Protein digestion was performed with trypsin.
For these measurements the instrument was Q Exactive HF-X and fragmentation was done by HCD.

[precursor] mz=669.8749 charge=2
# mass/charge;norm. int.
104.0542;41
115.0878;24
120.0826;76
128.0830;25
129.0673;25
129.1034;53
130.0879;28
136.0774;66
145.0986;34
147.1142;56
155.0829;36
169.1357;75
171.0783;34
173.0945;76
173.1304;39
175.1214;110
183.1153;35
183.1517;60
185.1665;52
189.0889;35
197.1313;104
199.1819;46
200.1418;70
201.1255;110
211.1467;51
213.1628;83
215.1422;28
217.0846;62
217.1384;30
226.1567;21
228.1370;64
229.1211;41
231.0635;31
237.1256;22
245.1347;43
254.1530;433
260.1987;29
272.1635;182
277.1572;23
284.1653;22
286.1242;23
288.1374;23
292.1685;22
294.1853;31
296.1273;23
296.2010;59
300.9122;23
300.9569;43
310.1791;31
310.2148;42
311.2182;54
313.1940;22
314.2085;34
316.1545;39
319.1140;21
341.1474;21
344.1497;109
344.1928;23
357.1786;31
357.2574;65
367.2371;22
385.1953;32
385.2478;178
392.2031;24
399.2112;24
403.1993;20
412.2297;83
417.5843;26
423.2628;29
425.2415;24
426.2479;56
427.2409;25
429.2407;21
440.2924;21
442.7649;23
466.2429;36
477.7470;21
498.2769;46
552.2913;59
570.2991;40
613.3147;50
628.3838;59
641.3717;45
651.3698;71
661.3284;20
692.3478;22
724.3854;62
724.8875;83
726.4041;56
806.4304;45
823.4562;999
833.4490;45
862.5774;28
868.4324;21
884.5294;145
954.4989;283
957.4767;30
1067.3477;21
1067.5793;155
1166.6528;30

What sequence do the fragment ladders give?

Neutral mass 1337.735 Da (precursor m/z 669.8749, 2+).

y fragments, read from the C-terminus, starting with one water and one proton (19.018):
y1 175.1214: +156.1036 = R
y3 466.2429: +291.1215 = possibly Q + Y
y4 613.3147: +147.0718 = F
y5 726.4041: +113.0894 = L/I
y6 823.4562: +97.0521 = P
y7 954.4989: +131.0427 = M
y8 1067.5793: +113.0804 = L/I
y9 1166.6528: +99.0735 = V
Last y ion to MH+: 172.09 = possibly A + T

The b series goes from the N-terminus, and its starting value is a proton (1.007):
b2 173.0945: +172.0872 = possibly A + T
b3 272.1635: +99.0690 = V
b4 385.2478: +113.0843 = L/I

What the steps support is [gap 172.0872]VLMPLF[gap 291.1215]R; they leave the rest open. Mass does not tell L from I, so L stands for either.

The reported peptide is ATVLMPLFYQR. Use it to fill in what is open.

AT weighs 172.085, for the gap of 172.0872.
YQ weighs 291.122, for the gap of 291.1215.
Whole peptide: calculated 1337.717 Da, measured 1337.735.

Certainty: 0.99
Interpreted peaks: 104.0542 (immonium M) | 120.0826 (immonium F) | 136.0774 (immonium Y) | 145.0986 (a(2)) | 155.0829 (b(2)-H2O) | 173.0945 (b(2)) | 173.1304 (int TV-CO) | 175.1214 (y(1)) | 183.1153 (int TV-H2O) | 183.1517 (int PL-CO) | 185.1665 (int VL-CO) | 201.1255 (int TV) | 211.1467 (int PL) | 213.1628 (int VL) | 217.1384 (int LM-CO) | 245.1347 (int LM) | 254.1530 (b(3)-H2O) | 272.1635 (b(3)) | 296.2010 (int TVL-H2O) | 314.2085 (int TVL) | 367.2371 (b(4)-H2O) | 385.2478 (b(4)) | 412.2297 (y(6)²⁺) | 466.2429 (y(3)) | 477.7470 (y(7)²⁺) | 498.2769 (b(5)-H2O) | 552.2913 (int LFYQ) | 613.3147 (y(4)) | 726.4041 (y(5)) | 806.4304 (y(6)-NH3) | 823.4562 (y(6)) | 954.4989 (y(7)) | 1067.5793 (y(8)) | 1166.6528 (y(9))